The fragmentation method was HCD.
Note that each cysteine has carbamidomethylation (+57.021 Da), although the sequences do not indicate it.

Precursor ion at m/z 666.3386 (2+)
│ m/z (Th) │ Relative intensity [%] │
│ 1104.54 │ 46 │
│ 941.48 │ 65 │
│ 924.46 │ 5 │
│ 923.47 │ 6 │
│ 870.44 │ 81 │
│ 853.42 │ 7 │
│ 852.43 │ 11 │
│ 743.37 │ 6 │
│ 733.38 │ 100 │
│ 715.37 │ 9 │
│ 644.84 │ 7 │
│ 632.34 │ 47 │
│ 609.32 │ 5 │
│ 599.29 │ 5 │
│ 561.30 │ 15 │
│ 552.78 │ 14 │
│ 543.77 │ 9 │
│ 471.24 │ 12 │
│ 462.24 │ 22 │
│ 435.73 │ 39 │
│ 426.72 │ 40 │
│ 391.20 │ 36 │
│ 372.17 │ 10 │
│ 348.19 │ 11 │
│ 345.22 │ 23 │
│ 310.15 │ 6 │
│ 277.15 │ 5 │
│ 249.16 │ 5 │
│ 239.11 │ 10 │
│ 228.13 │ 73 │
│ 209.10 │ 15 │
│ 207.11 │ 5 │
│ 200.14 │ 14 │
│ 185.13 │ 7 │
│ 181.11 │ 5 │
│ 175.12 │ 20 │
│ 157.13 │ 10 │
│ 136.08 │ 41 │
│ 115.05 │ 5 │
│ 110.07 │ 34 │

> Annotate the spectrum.
733.38 → y7
870.44 → y8
228.13 → b2
941.48 → y9
632.34 → y6
1104.54 → y10
136.08 → immonium Y
426.72 → y8-H2O++
435.73 → y8++
391.20 → b3
110.07 → immonium H
345.22 → y3
462.24 → b4
175.12 → y1
561.30 → y5
209.10 → int AH
552.78 → y10++
200.14 → a2
471.24 → y9++
852.43 → y8-H2O
348.19 → int IYA
239.11 → int HT
372.17 → int YAH
715.37 → y7-H2O
543.77 → y10-H2O++
853.42 → y8-NH3
923.47 → y9-H2O
310.15 → int AHT
181.11 → int AH-CO
249.16 → int IY-CO
599.29 → b5
924.46 → y9-NH3
609.32 → y11++
277.15 → int IY
115.05 → b1

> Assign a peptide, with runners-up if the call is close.
[Carbamyl]-AIYAHTASEGLR
Probability correct: 99%

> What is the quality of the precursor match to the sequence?
Theoretical m/z = 666.3388, thus error = -0.2 ppm.

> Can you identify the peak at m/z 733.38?
You are looking at y7 at m/z 733.38, which corresponds to the last 7 residues (TASEGLR), charge 1+.

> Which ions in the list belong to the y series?
y1, y3, y5, y6, y7, y8, y9, y10 and y11.

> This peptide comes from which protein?
Collagen alpha-1(XIV) chain (COL14A1, Q05707), residues 424 to 435.